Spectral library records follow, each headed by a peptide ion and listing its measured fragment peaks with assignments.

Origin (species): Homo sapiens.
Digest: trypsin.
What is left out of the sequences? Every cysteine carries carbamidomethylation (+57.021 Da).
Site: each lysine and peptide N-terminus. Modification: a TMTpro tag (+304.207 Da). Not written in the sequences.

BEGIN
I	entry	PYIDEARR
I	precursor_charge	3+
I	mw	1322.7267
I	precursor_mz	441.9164
mz  Height  ion
102.055  5  immonium E
110.072  8
112.087  24  immonium R-NH3
115.052  3
115.087  10
116.057  3
116.071  7
118.063  5
120.069  11
145.109  5
155.081  13
173.104  5
175.119  100  y1+
193.119  4  y3-NH3++
211.119  8
230.170  6
233.128  20
245.077  6  internal-DE
246.156  13
261.123  14
271.144  10
272.172  3
297.167  5
299.190  7
305.214  63  whole tag
313.210  7  y2-H2O+
314.194  5  y2-NH3+
342.225  5
357.188  7  internal-EAR
374.272  22  a1+
375.199  15
385.231  15  y3-NH3+
402.257  45  y3+
471.268  12
472.215  6  internal-DEAR
489.237  4
490.226  9
496.263  4
513.289  19  y4-H2O+
531.300  62  y4+
537.336  28  a2+
565.330  44  b2+
603.309  4
628.316  4  y5-H2O+
629.300  28  y5-NH3+
646.327  15  y5+
699.378  7
742.384  16  y6-NH3+
748.363  4
759.410  11  y6+
766.373  6
793.443  8  b4+
862.442  7
905.448  14  y7-NH3+
922.476  8  b5+
991.518  3
1002.501  10
1012.515  3
1019.527  20
1027.538  18
1076.548  6
1094.572  4
1151.592  8
1163.598  9
END
ID confidence: confident